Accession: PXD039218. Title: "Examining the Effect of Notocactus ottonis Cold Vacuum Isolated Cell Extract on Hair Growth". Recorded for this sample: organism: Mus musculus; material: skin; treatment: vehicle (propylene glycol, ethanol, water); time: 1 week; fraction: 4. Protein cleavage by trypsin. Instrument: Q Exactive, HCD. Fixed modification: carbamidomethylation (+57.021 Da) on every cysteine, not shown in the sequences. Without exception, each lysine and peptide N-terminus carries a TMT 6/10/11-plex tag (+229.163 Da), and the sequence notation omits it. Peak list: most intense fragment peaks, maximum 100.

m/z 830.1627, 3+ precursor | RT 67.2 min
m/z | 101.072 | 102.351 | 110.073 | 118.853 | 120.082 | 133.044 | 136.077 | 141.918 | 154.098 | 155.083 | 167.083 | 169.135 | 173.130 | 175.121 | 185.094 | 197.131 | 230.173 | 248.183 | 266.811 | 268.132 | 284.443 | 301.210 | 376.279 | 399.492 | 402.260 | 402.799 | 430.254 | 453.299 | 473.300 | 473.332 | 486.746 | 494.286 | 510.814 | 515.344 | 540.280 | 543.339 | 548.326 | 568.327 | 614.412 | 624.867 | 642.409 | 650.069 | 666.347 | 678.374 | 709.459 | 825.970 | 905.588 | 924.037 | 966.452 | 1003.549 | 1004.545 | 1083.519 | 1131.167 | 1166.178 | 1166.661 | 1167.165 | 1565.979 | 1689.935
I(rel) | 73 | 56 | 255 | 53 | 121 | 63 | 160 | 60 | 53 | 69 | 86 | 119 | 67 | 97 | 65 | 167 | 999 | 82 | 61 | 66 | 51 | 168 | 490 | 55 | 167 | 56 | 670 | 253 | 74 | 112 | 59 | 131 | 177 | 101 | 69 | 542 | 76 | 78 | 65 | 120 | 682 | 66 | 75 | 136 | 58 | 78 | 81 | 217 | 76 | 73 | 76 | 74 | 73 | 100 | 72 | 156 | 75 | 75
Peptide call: AEIVPVTTTVLDDKGDK
Certainty: 99%
Modified residues: only the fixed ones
Chemical formula: C102[13C]12H193N22[15N]3O35
Matched intensity: 62%
Backbone bonds with an ion: 11 of 16
Neutral mass: 2487.466 Da
Fragment assignments: 169.135 (VP-CO internal) | 197.131 (VP internal) | 230.173 (intact tag) | 301.210 (b1) | 376.279 (y1) | 402.260 (a2) | 430.254 (b2) | 453.299 (y4^2) | 473.300 (y2-H2O) | 510.814 (y5^2) | 515.344 (a3) | 543.339 (b3) | 548.326 (y3) | 568.327 (y6^2) | 614.412 (a4) | 624.867 (y7^2) | 642.409 (b4) | 825.970 (y11^2) | 905.588 (y4) | 924.037 (y13^2)